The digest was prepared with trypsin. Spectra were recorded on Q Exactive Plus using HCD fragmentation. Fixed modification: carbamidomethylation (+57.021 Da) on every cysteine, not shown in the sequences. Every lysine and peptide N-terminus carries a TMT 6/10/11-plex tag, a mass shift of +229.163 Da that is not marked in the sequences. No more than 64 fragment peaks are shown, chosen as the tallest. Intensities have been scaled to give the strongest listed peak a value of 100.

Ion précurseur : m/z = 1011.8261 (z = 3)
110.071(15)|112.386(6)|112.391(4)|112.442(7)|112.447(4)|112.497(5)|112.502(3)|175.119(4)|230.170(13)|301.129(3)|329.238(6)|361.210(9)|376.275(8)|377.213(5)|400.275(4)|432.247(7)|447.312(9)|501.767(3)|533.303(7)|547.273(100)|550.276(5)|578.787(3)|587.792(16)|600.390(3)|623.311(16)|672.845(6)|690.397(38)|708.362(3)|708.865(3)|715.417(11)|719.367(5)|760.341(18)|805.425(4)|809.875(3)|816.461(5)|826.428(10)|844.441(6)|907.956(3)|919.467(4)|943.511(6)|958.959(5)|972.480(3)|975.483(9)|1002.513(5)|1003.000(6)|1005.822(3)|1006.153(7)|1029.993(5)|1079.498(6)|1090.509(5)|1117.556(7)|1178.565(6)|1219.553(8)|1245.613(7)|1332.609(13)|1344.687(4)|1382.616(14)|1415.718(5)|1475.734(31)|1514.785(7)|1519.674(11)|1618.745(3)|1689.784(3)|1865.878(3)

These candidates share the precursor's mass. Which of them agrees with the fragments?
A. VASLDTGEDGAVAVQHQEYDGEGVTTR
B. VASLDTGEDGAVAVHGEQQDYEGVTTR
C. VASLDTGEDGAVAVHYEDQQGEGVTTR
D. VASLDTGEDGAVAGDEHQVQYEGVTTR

C, peptide VASLDTGEDGAVAVHYEDQQGEGVTTR.

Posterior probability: 0.99
Peak assignments: immonium H at 110.07 | y1 at 175.12 | cleaved tag at 230.17 | b1 at 329.24 | y3 at 377.21 | b2 at 400.28 | y5 at 533.30 | b4 at 600.39 | b5 at 715.42 | y7 at 719.37 | y13(2+) at 760.34 | y14(2+) at 809.88 | b6 at 816.46 | b15(2+) at 826.43 | b16(2+) at 907.96 | y18(2+) at 958.96 | b17(2+) at 972.48 | y9 at 975.48 | prec-H2O(3+) at 1005.82 | prec-NH3(3+) at 1006.15 | b18(2+) at 1029.99 | y10 at 1090.51 | b9 at 1117.56 | y11 at 1219.55 | b11 at 1245.61 | b12 at 1344.69 | y12 at 1382.62 | b13 at 1415.72 | b14 at 1514.79 | y13 at 1519.67 | y14 at 1618.75 | y15 at 1689.78